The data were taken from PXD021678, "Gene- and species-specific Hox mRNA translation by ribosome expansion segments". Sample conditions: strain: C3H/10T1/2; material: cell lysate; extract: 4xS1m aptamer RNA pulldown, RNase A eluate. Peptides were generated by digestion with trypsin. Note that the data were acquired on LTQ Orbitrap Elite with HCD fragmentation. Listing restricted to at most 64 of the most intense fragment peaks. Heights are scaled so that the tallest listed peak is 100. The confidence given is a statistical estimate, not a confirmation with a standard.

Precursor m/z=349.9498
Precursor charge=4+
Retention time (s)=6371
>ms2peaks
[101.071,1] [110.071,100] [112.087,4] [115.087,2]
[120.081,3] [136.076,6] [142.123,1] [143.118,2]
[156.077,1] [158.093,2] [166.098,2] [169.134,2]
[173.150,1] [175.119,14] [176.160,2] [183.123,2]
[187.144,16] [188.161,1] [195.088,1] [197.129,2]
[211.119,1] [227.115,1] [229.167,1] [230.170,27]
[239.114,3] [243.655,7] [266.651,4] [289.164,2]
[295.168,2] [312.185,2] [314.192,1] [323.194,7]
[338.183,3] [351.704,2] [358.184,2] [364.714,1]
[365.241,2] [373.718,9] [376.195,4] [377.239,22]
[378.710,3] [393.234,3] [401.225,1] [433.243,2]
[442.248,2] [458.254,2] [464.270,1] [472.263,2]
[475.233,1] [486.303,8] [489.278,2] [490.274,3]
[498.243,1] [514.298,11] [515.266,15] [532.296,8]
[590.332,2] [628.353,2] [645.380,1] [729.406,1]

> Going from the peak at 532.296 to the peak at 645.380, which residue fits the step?
A residue mass of 113.084, that of leucine or isoleucine (L/I), matches the observed gap of 113.084.

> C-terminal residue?
Arginine, written R.

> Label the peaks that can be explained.
y1 at 175.119 | y5 at 532.296 | y5 2+ at 266.651 | y6 at 645.380 | y6 2+ at 323.194 | y7 2+ at 373.718 | y8 2+ at 442.248 | y8 3+ at 295.168 | b1 at 377.239 | b2 at 514.298 | b7 2+ at 490.274 | y1-NH3 at 158.093 | y2-NH3 at 314.192 | y3-NH3 at 401.225 | y5-NH3 at 515.266 | y6-NH3 at 628.353 | y7-NH3 at 729.406 | y7-H2O 2+ at 364.714 | a2 at 486.303 | internal-HT-CO at 211.119 | internal-HT at 239.114 | internal-GGSR at 358.184 | Imm-H at 110.071 | Imm-R-NH3 at 112.087 | Imm-F at 120.081 | whole tag at 230.170

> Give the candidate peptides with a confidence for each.
(+229.16)-FHHTIGGSRR [99%]

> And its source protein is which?
Large ribosomal subunit protein eL15 (Rpl15, Q9CZM2), residues 180 to 189.

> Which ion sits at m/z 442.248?
m/z 442.248: y8 2+, the last 8 residues (HTIGGSRR), charge 2+.

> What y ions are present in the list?
y1, y5, y6, y7 and y8.